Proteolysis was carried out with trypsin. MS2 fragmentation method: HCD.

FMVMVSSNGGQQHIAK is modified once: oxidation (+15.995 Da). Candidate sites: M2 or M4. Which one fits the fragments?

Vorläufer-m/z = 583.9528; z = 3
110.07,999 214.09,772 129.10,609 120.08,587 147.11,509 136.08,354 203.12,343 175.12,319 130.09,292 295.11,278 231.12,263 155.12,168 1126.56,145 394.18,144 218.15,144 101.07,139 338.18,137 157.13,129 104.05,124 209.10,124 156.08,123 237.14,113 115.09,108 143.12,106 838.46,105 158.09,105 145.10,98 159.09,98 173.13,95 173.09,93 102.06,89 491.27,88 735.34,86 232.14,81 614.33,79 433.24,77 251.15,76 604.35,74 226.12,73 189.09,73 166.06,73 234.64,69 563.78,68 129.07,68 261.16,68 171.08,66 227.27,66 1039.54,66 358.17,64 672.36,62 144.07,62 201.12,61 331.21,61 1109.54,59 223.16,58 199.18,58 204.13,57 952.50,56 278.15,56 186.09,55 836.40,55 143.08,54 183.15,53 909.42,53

M2 carries the modification: FM(ox)VMVSSNGGQQHIAK. The signal assigned to b2 at 295.11 and b3 at 394.18 is compatible with M2 and not with M4.

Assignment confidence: 99%
Ions assigned:
  101.07 Imm-Q
  104.05 Imm-M
  110.07 Imm-H
  120.08 Imm-F
  129.10 y1-18
  130.09 y1-17
  147.11 y1
  201.12 y2-17
  218.15 y2
  295.11 b2
  394.18 b3
  563.78 y11^2
  838.46 y8
  952.50 y9
  1039.54 y10
  1109.54 y11-17
  1126.56 y11